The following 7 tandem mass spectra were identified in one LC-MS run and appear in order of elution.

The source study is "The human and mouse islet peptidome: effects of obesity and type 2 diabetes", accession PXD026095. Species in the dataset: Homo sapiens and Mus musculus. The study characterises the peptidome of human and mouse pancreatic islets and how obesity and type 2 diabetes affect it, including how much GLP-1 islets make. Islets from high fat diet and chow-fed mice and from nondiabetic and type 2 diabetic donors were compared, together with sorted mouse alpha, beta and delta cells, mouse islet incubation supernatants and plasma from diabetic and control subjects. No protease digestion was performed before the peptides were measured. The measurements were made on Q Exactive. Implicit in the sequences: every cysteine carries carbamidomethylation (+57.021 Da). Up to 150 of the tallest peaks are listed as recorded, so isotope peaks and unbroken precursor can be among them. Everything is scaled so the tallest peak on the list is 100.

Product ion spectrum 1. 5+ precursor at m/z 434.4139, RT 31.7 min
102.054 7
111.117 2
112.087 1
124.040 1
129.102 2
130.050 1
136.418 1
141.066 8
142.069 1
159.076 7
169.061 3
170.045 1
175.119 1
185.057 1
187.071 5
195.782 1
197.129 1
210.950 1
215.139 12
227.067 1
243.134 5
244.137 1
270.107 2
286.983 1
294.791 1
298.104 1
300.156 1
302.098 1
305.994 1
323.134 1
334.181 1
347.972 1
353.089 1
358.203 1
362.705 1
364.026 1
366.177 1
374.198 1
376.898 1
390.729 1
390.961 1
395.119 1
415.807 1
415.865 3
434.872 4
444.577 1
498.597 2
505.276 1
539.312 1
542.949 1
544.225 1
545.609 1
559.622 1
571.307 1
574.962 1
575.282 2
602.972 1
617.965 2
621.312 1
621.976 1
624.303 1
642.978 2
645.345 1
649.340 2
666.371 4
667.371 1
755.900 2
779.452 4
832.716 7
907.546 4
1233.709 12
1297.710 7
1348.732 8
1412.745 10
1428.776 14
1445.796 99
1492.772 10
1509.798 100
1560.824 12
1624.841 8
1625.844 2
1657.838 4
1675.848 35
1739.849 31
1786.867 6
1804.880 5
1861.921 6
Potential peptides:
1. LEGEDDPDRSM[Oxidation]KLSFRTR	0.99
Fragment ions: 102.05 [immonium E], 112.09 [immonium R-NH3], 159.08 [int(EG-CO)], 169.06 [int(EG-H2O)], 175.12 [y1+], 187.07 [int(EG)], 215.14 [a2+], 243.13 [b2+], 244.14 [b2+ M+1], 300.16 [b3+], 302.10 [int(GED)], 539.31 [y9-CH4SO++], 544.23 [b5+], 571.31 [y9++], 649.34 [y5-NH3+], 666.37 [y5+], 667.37 [y5+ M+1], 779.45 [y6+], 907.55 [y7+], 1297.71 [y10+], 1412.75 [y11+], 1445.80 [y12-CH4SO+], 1492.77 [y12-NH3+], 1509.80 [y12+], 1560.82 [y13-CH4SO+], 1675.85 [y14-CH4SO+], 1739.85 [y14+], 1861.92 [y16-CH4SO+]

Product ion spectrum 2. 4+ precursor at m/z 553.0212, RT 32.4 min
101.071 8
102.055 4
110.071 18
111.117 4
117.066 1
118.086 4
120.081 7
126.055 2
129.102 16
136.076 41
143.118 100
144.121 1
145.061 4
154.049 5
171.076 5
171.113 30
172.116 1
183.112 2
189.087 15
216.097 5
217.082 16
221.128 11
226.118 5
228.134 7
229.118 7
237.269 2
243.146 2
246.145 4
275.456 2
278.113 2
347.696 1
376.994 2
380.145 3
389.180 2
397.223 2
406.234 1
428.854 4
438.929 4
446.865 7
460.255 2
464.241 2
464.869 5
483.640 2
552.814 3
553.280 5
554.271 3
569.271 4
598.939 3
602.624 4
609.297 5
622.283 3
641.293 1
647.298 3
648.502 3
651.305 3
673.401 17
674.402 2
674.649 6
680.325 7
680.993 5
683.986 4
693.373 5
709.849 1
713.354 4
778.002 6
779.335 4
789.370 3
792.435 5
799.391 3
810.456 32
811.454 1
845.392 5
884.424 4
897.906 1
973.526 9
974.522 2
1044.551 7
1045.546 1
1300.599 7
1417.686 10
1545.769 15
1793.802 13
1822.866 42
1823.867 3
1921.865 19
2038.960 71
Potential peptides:
1. AVSEYNKGSNDAYHSRAIQV	0.99
Fragment ions: 101.07 [immonium Q], 102.06 [immonium E], 110.07 [immonium H], 117.07 [int(GS-CO)], 118.09 [y1+], 136.08 [immonium Y], 143.12 [a2+], 144.12 [a2+ M+1], 145.06 [int(GS)], 171.11 [b2+], 172.12 [b2+ M+1], 189.09 [int(SE-CO)], 217.08 [int(SE)], 228.13 [y2-H2O+], 229.12 [y2-NH3+], 243.15 [int(NK)], 246.15 [y2+], 278.11 [int(YN)], 380.15 [int(SEY)], 397.22 [y7-NH3++], 651.31 [y17+++], 673.40 [y6+], 674.40 [y6+ M+1], 680.33 [y18+++], 713.35 [y19+++], 792.44 [y7-H2O+], 810.46 [y7+], 811.45 [y7+ M+1], 973.53 [y8+], 974.52 [y8+ M+1], 1044.55 [y9+], 1045.55 [y9+ M+1], 1417.69 [y13+], 1545.77 [y14+], 1822.87 [y16+], 1823.87 [y16+ M+1], 2038.96 [y18+]

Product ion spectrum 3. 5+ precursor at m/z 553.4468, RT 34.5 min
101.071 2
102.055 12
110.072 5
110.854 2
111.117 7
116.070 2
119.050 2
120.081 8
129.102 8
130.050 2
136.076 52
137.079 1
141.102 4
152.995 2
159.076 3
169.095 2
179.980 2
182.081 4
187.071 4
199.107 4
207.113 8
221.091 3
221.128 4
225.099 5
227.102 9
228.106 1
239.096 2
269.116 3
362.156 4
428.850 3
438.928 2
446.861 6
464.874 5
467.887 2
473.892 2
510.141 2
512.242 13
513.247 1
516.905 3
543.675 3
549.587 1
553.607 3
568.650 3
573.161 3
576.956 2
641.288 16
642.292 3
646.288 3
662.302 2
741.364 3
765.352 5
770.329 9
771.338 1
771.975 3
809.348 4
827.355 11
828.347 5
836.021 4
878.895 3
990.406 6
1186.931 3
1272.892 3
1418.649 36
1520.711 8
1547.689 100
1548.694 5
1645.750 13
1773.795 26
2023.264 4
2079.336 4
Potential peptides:
1. SHHLAHYRASEEEPEYGEESRSY	0.99
Fragment ions: 102.06 [immonium E], 110.07 [immonium H], 136.08 [immonium Y], 137.08 [immonium Y M+1], 159.08 [int(AS)], 182.08 [y1+], 187.07 [int(GE)], 199.11 [int(EP-CO)], 221.09 [int(YG)], 225.10 [b2+], 227.10 [int(EP)], 228.11 [int(EP) M+1], 269.12 [y2+], 362.16 [b3+], 512.24 [y4+], 513.25 [y4+ M+1], 641.29 [y5+], 642.29 [y5+ M+1], 646.29 [b16+++], 765.35 [b13-H2O++], 770.33 [y6+], 771.34 [y6+ M+1], 809.35 [y7-H2O+], 827.36 [y7+], 878.90 [b15-NH3++], 990.41 [y8+], 1418.65 [b12+], 1547.69 [b13+], 1548.69 [b13+ M+1], 1773.80 [b15+]

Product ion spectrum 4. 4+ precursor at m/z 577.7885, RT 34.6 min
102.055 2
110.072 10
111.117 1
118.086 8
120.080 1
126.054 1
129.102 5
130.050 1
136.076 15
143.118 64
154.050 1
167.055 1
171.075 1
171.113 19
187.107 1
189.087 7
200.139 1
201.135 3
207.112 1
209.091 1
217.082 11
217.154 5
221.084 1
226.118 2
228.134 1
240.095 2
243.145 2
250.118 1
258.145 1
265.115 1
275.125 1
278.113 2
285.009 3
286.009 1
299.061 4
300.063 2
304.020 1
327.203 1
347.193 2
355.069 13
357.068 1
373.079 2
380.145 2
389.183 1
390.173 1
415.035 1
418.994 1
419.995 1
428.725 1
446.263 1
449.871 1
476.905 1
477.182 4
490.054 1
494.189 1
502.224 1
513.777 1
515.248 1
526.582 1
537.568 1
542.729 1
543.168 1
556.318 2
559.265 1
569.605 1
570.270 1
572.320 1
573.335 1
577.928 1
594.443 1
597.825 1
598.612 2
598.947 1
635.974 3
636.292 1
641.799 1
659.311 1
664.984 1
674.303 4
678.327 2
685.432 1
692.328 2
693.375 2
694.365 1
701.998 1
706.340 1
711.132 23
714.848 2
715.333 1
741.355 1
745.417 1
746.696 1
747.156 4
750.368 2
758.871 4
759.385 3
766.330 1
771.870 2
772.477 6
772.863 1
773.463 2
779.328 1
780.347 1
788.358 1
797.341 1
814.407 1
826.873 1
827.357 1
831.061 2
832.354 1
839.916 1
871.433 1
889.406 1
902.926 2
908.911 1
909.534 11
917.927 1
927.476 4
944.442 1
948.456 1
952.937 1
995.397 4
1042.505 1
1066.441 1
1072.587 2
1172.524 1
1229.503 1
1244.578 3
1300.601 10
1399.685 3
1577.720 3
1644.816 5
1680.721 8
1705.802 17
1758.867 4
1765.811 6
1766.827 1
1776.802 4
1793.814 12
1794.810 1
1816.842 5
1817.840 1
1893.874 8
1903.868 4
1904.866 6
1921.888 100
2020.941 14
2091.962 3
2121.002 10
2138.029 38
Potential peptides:
1. AVSEYNKGSNDAYHSRAIQVV	0.99
Fragment ions: 102.06 [immonium E], 110.07 [immonium H], 118.09 [y1+], 136.08 [immonium Y], 143.12 [a2+], 171.11 [b2+], 217.15 [y2+], 258.15 [b3+], 327.20 [y3-H2O+], 380.15 [int(SEY)], 446.26 [y8-H2O++], 494.19 [int(SEYN)], 572.32 [y10++], 678.33 [y12-NH3++], 685.43 [y6+], 750.37 [y14-NH3++], 758.87 [y14++], 772.48 [y7+], 814.41 [y15-NH3++], 871.43 [y16-NH3++], 909.53 [y8+], 1072.59 [y9+], 1644.82 [y15+], 1758.87 [y16+], 2091.96 [b19+], 2121.00 [y19-NH3+], 2138.03 [y19+]

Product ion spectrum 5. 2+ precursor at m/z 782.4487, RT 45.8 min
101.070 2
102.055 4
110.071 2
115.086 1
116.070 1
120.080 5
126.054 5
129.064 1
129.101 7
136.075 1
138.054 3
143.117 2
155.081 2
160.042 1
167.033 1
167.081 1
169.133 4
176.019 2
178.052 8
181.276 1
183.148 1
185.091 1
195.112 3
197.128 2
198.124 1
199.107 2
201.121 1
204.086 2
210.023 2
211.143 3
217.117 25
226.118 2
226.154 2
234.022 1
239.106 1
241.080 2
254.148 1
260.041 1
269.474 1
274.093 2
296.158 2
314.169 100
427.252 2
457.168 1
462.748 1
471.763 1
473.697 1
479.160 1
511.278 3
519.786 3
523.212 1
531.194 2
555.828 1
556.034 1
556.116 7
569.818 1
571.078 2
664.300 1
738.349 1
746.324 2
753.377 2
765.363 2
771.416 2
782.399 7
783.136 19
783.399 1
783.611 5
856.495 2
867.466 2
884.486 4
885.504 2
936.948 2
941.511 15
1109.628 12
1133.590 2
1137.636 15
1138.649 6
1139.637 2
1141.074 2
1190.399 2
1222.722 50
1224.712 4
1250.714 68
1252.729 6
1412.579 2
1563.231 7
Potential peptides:
1. LVRSSNNLGPVLPPT	0.99
Fragment ions: 102.06 [y1-H2O+], 155.08 [int(GP)], 169.13 [int(PV-CO)], 183.15 [int(LP-CO)], 195.11 [int(PP)], 197.13 [int(PV)], 199.11 [y2-H2O+], 211.14 [int(LP)], 217.12 [y2+], 254.15 [int(GPV)], 296.16 [y3-H2O+], 314.17 [y3+], 427.25 [y4+], 462.75 [b9-NH3++], 511.28 [b10-NH3++], 519.79 [b10++], 856.50 [a8+], 867.47 [b8-NH3+], 884.49 [b8+], 941.51 [b9+], 1137.64 [b11+], 1138.65 [b11+ M+1], 1222.72 [a12+], 1250.71 [b12+]

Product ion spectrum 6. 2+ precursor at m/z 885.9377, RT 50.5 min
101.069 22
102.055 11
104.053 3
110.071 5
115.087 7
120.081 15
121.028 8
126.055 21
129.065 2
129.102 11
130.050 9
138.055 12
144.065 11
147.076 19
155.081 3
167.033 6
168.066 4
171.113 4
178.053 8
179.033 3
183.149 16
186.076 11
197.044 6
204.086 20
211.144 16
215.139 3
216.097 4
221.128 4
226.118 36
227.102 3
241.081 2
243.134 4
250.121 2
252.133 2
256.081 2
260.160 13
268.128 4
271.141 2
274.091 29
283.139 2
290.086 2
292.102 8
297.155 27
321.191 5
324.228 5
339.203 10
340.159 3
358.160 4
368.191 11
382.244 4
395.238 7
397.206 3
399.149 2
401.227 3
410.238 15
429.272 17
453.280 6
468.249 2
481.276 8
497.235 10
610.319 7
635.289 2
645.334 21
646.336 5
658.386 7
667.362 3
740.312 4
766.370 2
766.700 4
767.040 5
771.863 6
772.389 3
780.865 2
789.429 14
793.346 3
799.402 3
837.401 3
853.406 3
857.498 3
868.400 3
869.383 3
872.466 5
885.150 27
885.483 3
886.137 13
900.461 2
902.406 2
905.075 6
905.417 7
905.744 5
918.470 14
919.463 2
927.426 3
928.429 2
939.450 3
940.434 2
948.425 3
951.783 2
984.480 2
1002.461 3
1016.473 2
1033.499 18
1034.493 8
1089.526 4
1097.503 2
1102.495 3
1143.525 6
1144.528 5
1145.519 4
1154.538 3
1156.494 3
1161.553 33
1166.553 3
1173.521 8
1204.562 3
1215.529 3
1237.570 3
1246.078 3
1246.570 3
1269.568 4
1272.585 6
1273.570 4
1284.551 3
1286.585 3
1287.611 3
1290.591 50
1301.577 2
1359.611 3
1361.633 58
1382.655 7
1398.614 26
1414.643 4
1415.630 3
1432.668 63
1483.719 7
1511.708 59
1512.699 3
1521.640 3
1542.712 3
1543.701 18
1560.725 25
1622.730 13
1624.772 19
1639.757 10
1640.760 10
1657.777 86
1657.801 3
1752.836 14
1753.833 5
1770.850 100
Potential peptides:
1. LPQAAEQDEMRLELQ	0.99
Fragment ions: 102.06 [immonium E], 104.05 [immonium M], 129.07 [y1-H2O+], 130.05 [y1-NH3+], 147.08 [y1+], 183.15 [a2+], 211.14 [b2+], 226.12 [int(PQ)], 243.13 [y2-NH3+], 260.16 [y2+], 271.14 [int(QAA)], 297.16 [int(PQA)], 321.19 [b3-H2O+], 339.20 [b3+], 368.19 [int(PQAA)], 382.24 [a4+], 410.24 [b4+], 453.28 [a5+], 481.28 [b5+], 497.24 [int(PQAAE)], 610.32 [b6+], 635.29 [b11++], 658.39 [y5+], 771.86 [y13-H2O++], 780.87 [y13++], 789.43 [y6+], 853.41 [b8+], 900.46 [y7-H2O+], 918.47 [y7+], 1016.47 [y8-NH3+], 1033.50 [y8+], 1161.55 [y9+], 1272.59 [y10-H2O+], 1273.57 [y10-NH3+], 1290.59 [y10+], 1361.63 [y11+], 1382.66 [b12+], 1414.64 [y12-H2O+], 1432.67 [y12+], 1483.72 [a13+], 1511.71 [b13+], 1512.70 [b13+ M+1], 1542.71 [y13-H2O+], 1543.70 [y13-NH3+], 1560.73 [y13+], 1639.76 [y14-H2O+], 1640.76 [y14-H2O+ M+1], 1657.78 [y14+]

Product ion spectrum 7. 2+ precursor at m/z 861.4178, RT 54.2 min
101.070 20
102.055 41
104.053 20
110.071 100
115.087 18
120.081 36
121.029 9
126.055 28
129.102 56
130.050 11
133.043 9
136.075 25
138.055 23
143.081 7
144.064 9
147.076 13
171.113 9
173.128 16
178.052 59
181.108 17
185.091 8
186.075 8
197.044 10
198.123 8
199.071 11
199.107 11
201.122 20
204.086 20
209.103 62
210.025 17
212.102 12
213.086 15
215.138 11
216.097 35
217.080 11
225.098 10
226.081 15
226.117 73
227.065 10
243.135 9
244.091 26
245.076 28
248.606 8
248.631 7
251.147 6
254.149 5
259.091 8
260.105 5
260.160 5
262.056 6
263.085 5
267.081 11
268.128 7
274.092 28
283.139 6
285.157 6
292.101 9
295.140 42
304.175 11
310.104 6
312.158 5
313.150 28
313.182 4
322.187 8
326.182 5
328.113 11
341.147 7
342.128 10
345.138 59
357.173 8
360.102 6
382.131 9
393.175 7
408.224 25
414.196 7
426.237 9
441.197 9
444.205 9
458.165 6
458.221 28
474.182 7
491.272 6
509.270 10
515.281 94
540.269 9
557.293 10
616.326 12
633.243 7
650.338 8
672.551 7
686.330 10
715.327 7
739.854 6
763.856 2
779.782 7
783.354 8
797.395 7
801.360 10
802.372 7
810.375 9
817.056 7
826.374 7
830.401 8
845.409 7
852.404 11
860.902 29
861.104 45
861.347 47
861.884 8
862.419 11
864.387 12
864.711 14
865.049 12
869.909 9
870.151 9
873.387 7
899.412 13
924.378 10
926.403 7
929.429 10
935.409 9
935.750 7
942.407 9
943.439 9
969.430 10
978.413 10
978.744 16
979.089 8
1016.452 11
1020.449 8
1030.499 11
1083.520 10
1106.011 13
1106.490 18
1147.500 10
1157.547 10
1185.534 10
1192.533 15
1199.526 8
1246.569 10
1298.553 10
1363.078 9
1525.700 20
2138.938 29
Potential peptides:
1. TNEIVEEQYTPQSLA	0.99
Fragment ions: 101.07 [immonium Q], 102.06 [immonium E], 136.08 [immonium Y], 199.07 [b2-NH3+], 216.10 [b2+], 328.11 [b3-NH3+], 345.14 [b3+], 441.20 [b4-NH3+], 458.22 [b4+], 515.28 [y5+], 540.27 [b5-NH3+], 557.29 [b5+], 616.33 [y6+], 686.33 [b6+], 852.40 [p-H2O++], 926.40 [b8-NH3+], 943.44 [b8+], 1106.49 [b9+]